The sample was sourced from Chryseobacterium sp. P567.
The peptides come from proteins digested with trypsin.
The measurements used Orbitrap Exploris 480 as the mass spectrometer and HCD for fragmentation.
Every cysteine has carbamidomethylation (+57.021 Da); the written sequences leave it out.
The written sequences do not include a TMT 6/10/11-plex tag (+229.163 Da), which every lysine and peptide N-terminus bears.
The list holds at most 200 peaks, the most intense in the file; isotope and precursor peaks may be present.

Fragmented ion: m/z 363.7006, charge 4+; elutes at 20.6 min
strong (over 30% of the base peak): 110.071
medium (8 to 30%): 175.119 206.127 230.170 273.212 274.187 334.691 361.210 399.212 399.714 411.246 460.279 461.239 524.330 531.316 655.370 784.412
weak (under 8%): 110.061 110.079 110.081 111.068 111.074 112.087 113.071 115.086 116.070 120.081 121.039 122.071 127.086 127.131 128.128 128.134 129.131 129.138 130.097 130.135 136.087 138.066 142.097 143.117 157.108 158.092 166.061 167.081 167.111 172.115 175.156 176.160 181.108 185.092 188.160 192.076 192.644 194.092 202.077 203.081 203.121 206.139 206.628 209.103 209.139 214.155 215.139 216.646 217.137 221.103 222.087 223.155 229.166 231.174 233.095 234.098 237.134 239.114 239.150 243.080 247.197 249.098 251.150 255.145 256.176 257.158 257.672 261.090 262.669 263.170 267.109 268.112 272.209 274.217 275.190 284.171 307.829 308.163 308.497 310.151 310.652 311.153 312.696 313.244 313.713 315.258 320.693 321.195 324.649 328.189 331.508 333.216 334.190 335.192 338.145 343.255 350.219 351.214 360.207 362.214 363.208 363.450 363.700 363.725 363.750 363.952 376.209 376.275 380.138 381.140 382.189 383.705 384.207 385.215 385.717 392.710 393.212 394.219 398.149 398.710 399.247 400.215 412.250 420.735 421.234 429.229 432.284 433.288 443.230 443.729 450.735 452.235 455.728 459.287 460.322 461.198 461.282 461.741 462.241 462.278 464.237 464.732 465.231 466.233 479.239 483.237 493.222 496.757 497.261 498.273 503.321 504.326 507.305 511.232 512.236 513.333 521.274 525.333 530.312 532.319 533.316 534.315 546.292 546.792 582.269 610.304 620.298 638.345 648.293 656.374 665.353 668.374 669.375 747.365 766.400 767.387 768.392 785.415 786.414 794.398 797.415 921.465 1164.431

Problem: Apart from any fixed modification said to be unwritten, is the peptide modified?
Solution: Modifications to report: none.

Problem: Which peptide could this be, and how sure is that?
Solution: MVAHEMLHVR
Certainty: 99%

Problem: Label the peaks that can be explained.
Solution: {"175.12": "y1", "274.19": "y2", "411.25": "y3", "206.13": "y3++", "524.33": "y4", "262.67": "y4++", "655.37": "y5", "328.19": "y5++", "784.41": "y6", "392.71": "y6++", "921.47": "y7", "461.24": "y7++", "307.83": "y7+++", "496.76": "y8++", "331.51": "y8+++", "546.29": "y9++", "361.21": "b1", "460.28": "b2", "531.32": "b3", "668.37": "b4", "334.69": "b4++", "797.42": "b5", "399.21": "b5++", "464.73": "b6++", "521.27": "b7++", "157.11": "y1-H2O", "158.09": "y1-NH3", "256.18": "y2-H2O", "257.16": "y2-NH3", "394.22": "y3-NH3", "507.31": "y4-NH3", "638.35": "y5-NH3", "766.40": "y6-H2O", "767.39": "y6-NH3", "383.71": "y6-H2O++", "452.24": "y7-H2O++", "455.73": "b6-H2O++", "333.22": "a1", "432.28": "a2", "503.32": "a3", "363.70": "precursor++++", "181.11": "internal AH-CO", "209.10": "internal AH", "209.14": "internal HV-CO", "223.16": "internal LH-CO", "233.10": "internal EM-CO", "237.13": "internal HV", "239.11": "internal HE-CO", "243.08": "internal EM-H2O", "249.10": "internal HE-H2O", "251.15": "internal LH", "261.09": "internal EM", "267.11": "internal HE", "338.15": "internal AHE", "350.22": "internal LHV", "380.14": "internal HEM-H2O", "382.19": "internal MLH", "398.15": "internal HEM", "511.23": "internal HEML", "110.07": "imm(H)", "112.09": "imm(R-NH3)", "230.17": "intact tag", "127.13": "reporter", "128.13": "reporter", "128.13": "reporter", "129.13": "reporter", "129.14": "reporter", "130.14": "reporter", "206.63": "y3++ isotope", "231.17": "intact tag isotope", "234.10": "internal EM-CO isotope", "263.17": "y4++ isotope", "268.11": "internal HE isotope", "275.19": "y2 isotope", "308.16": "y7+++ isotope", "308.50": "y7+++ 2nd isotope", "335.19": "b4++ isotope", "362.21": "b1 isotope", "363.95": "precursor++++ isotope", "381.14": "internal HEM-H2O isotope", "384.21": "y6-H2O++ isotope", "393.21": "y6++ isotope", "399.71": "b5++ isotope", "400.22": "b5++ 2nd isotope", "412.25": "y3 isotope", "433.29": "a2 isotope", "461.74": "y7++ isotope", "462.24": "y7++ 2nd isotope", "465.23": "b6++ isotope", "497.26": "y8++ isotope", "504.33": "a3 isotope", "512.24": "internal HEML isotope", "525.33": "y4 isotope", "532.32": "b3 isotope", "546.79": "y9++ isotope", "656.37": "y5 isotope", "669.38": "b4 isotope", "768.39": "y6-NH3 isotope", "785.42": "y6 isotope", "786.41": "y6 2nd isotope"}

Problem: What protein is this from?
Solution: Uncharacterized protein (EG352_15415, A0AAD0YVE1, Chryseobacterium indologenes), residues 82 to 91 (shared; other genes: 1).